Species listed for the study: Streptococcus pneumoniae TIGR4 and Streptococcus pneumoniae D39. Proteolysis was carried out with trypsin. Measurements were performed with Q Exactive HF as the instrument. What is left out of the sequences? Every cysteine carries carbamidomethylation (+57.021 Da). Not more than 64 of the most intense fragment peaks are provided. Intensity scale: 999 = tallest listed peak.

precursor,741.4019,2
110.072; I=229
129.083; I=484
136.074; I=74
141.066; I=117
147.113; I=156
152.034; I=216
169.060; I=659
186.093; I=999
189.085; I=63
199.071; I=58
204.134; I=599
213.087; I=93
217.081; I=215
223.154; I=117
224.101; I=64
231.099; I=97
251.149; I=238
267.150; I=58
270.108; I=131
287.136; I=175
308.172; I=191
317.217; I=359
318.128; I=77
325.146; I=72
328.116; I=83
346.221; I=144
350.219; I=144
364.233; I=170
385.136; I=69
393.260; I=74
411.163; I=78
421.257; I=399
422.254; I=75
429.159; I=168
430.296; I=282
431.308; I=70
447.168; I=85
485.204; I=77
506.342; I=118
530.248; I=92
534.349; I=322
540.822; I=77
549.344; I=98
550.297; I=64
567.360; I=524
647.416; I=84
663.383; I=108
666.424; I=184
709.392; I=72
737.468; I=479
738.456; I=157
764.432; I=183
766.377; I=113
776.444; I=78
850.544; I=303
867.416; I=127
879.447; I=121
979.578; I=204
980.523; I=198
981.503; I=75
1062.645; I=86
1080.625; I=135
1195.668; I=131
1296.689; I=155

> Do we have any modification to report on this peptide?
None to report.

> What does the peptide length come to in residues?
It has 14 residues.

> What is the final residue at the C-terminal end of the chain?
Lysine [K].

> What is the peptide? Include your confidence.
1. GQTDTEIAVHLIGK (prob. 0.99)

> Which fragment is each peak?
imm(H) 110.072
y1 147.113
b2-17 169.060
int(TD-28) 189.085
int(TD-18) 199.071
y2 204.134
int(TD) 217.081
int(HL-28) 223.154
int(HL) 251.149
b3-17 270.108
b3 287.136
int(AVH) 308.172
y3 317.217
int(TDT) 318.128
int(VHL) 350.219
int(HLI) 364.233
b4-17 385.136
int(IAVH) 421.257
y4 430.296
int(TDTE) 447.168
b5-18 485.204
y10(2+) 540.822
y5 567.360
y6 666.424
y7 737.468
y8 850.544
y9 979.578
y10-18 1062.645
y10 1080.625
y11 1195.668

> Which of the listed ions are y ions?
y1, y2, y3, y4, y5, y6, y7, y8, y9, y10 and y11.

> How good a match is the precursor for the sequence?
Calculation gives m/z 741.4016, hence an error of +0.5 ppm.

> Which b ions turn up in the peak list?
b3.